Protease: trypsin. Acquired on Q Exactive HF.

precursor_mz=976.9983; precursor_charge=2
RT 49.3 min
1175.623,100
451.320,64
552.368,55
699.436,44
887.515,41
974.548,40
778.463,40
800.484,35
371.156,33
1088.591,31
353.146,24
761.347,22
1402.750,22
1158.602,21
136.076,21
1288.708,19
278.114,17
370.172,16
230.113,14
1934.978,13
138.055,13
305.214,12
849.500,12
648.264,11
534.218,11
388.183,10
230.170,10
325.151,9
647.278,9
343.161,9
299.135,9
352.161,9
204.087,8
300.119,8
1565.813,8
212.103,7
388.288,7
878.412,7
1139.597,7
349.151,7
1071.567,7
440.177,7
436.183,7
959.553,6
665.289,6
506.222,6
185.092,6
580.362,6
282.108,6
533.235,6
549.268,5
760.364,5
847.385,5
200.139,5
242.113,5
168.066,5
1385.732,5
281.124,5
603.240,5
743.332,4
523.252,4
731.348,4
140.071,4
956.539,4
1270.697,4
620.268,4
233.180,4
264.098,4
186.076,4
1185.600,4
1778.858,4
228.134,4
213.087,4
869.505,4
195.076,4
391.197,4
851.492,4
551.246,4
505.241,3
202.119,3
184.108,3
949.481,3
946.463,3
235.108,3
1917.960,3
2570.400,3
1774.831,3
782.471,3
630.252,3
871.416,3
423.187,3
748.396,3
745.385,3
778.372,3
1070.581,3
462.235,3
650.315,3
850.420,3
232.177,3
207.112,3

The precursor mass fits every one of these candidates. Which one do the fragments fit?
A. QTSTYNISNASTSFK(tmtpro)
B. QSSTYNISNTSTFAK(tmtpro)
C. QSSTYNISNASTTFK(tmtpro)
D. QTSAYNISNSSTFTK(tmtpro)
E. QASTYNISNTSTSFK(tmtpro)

D. Matched b and y ions per candidate: 2 for A, 1 for B, 4 for C, 16 for D and 11 for E.

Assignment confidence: 0.99
Ion assignments: 136.076 [imm(Y)]; 200.139 [internal NI-CO]; 202.119 [a2]; 207.112 [internal AY-CO]; 212.103 [b2-H2O]; 213.087 [b2-NH3]; 228.134 [internal NI]; 230.113 [b2]; 235.108 [internal AY]; 278.114 [internal YN]; 299.135 [b3-H2O]; 300.119 [b3-NH3]; 305.214 [tag ion]; 349.151 [internal AYN]; 370.172 [b4-H2O]; 371.156 [b4-NH3]; 388.183 [b4]; 391.197 [internal YNI]; 423.187 [internal TSAY]; 436.183 [internal SAYN]; 451.320 [y1]; 462.235 [internal AYNI]; 523.252 [a5]; 533.235 [b5-H2O]; 534.218 [b5-NH3]; 551.246 [b5]; 552.368 [y2]; 647.278 [b6-H2O]; 648.264 [b6-NH3]; 665.289 [b6]; 699.436 [y3]; 760.364 [b7-H2O]; 761.347 [b7-NH3]; 778.372 [b7]; 782.471 [y4-H2O]; 800.484 [y4]; 869.505 [y5-H2O]; 887.515 [y5]; 956.539 [y6-H2O]; 974.548 [y6]; 1070.581 [y7-H2O]; 1071.567 [y7-NH3]; 1088.591 [y7]; 1158.602 [y8-NH3]; 1175.623 [y8]; 1270.697 [y9-H2O]; 1288.708 [y9]; 1385.732 [y10-NH3]; 1402.750 [y10]; 1565.813 [y11]